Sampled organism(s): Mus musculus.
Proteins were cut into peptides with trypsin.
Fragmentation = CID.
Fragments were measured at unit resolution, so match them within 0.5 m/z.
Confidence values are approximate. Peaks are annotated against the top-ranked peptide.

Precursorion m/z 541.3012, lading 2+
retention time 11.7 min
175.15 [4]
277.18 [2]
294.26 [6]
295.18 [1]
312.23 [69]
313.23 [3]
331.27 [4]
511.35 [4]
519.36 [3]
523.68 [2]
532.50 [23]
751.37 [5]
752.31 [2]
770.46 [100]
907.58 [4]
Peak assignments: 175.15 y1 | 312.23 y2 | 751.37 y6 | 331.27 b1 | 770.46 b5 | 907.58 b6 | 294.26 y2-18 | 532.50 precursor-18(2+) | 752.31 y6 iso1
Assignment: (tmt)-TPVQDHR 0.95
Calculated monoisotopic mass: 1080.5879 Da; Intensity explained: 93%; Backbone bonds with an ion: 3 of 6; Stretches of unproven order: P2-D5